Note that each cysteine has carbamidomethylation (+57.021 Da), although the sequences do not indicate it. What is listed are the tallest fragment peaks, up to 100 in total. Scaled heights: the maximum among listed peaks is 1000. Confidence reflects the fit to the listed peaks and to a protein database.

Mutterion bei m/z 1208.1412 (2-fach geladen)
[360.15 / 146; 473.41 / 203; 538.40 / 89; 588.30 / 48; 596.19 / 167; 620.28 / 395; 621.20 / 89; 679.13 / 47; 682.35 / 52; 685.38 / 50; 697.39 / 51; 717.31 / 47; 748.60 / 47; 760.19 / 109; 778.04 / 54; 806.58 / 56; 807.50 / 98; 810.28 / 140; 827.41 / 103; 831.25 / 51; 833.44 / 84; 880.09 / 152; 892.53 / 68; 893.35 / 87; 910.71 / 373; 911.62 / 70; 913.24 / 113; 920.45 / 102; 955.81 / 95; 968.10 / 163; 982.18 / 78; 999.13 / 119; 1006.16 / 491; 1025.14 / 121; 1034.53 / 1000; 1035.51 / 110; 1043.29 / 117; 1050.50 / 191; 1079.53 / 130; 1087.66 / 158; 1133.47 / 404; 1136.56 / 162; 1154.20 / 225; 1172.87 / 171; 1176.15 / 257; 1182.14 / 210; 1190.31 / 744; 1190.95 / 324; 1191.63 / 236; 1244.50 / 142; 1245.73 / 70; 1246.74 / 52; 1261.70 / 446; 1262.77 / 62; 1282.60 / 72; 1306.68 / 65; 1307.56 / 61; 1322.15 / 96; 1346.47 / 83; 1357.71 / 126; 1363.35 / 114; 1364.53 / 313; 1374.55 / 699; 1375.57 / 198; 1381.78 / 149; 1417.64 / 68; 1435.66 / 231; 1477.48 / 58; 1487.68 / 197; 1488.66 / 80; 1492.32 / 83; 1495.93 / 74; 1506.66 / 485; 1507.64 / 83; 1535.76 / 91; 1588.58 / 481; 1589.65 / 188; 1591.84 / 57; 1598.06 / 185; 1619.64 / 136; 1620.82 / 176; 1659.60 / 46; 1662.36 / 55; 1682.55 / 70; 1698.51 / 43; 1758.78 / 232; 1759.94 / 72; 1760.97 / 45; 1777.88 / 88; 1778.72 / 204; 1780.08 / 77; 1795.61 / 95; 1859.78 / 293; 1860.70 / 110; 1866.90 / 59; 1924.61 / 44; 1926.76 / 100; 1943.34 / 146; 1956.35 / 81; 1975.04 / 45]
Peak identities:
1034.53: y8
1374.55: y11
1588.58: y13
1261.70: y10
1133.47: y9
620.28: y5
1364.53: b13-NH3
1859.78: y16
1758.78: y15
1778.72: b16-NH3
473.41: y4
1375.57: y11 isotope
1487.68: y12
1589.65: y13 isotope
1136.56: b11-H2O
1087.66: y19++
880.09: y15++
1381.78: b13
360.15: y3
1244.50: y10-NH3
810.28: b8-NH3
1035.51: y8 isotope
1860.70: y16 isotope
827.41: b8
920.45: y7
621.20: y5 isotope
1777.88: b16-H2O
1488.66: y12 isotope
1495.93: b14
1282.60: b12
1759.94: y15 isotope
1262.77: y10 isotope
1591.84: b15-H2O
697.39: b7-NH3
1975.04: y17
Matches:
1. QLAQDTGLTILQVNNWFINAR, 99%
Precursor error: -1.2 ppm; Backbone bonds with an ion: 14 of 20; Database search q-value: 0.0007; Measured neutral mass: 2414.268 Da; Residues whose order the peaks leave open: Q1-L2, A3-Q4, G7-L8, N15-W16, N19-R21

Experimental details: The sample under study is from Homo sapiens. Sample details: strain: MCF-7; material: cells; extract: immunoprecipitate, in-gel trypsin digest. The enzyme used for digestion was trypsin. Low-resolution MS/MS; allow 0.5 m/z on fragment masses.